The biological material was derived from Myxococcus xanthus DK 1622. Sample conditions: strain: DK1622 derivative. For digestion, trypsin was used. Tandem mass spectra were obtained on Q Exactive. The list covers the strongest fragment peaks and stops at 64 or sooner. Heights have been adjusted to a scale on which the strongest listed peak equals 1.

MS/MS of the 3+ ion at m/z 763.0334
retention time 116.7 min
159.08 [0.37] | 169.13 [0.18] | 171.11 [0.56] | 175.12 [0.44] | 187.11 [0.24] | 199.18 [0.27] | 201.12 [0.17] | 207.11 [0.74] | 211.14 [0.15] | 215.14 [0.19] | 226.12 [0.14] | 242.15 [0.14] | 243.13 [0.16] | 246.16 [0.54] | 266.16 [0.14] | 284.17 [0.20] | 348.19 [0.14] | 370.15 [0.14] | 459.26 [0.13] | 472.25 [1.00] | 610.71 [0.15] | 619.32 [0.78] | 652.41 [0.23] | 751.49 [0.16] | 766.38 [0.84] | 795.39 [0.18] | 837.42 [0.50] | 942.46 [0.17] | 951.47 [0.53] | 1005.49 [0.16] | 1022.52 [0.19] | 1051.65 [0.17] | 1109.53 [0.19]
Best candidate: ASESDVAYLLESANAFFPEAR
Est. probability: 0.99
Other contenders: nothing close
PTMs: none; Molecular formula: C102H151N25O35; Mass error: -0.9 ppm; Matched intensity: 63%; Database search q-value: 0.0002
Annotated peaks: y4 = 472.25, y6 = 766.38, y5 = 619.32, internal-VA = 171.11, y2 = 246.16, y8 = 951.47, y7 = 837.42, y1 = 175.12, b2 = 159.08, internal-LE-CO = 215.14, y10 = 1109.53, y9 = 1022.52, internal-LE = 243.13, y9-NH3 = 1005.49